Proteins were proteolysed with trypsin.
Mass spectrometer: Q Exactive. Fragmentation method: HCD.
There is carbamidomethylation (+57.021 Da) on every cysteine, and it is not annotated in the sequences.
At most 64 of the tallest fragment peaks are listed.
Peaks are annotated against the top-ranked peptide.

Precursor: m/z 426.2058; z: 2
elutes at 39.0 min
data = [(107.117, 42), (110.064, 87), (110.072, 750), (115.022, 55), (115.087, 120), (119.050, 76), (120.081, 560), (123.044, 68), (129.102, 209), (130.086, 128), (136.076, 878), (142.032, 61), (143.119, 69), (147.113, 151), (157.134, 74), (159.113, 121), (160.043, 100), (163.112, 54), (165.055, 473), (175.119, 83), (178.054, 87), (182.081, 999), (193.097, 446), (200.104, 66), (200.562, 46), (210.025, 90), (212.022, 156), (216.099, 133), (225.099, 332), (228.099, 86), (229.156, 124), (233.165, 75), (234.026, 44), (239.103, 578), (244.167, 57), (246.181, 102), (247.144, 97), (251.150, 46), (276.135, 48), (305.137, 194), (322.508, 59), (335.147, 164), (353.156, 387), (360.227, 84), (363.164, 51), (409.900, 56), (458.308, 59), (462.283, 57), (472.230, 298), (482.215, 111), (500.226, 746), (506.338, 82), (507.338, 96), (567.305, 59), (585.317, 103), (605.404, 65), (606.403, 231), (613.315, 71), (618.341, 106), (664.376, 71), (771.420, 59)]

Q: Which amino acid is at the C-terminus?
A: Y, that is, tyrosine.

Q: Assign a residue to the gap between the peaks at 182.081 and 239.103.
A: gap=57.022; residue=glycine (G); residue mass=57.021

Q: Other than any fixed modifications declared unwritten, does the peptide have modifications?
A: Modifications to report: none.

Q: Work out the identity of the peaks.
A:
mz,ion
182.081,y1
239.103,y2
225.099,b2
353.156,b3
500.226,b4
613.315,b5
335.147,b3-H2O
482.215,b4-H2O
472.230,a4
585.317,a5
216.099,int SQ
276.135,int QF
363.164,int SQF
110.072,immonium H
120.081,immonium F
136.076,immonium Y

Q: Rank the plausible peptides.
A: HSQFIGY (0.90)

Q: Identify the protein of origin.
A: Putative heat shock protein HSP 90-alpha A5 (HSP90AA5P, Q58FG0), residues 40 to 46; it is shared, with other genes numbering 4.

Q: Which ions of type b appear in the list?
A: b2, b3, b4 and b5.

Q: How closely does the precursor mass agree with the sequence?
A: The theoretical value, m/z 426.2060, yields a relative error of -0.4 ppm.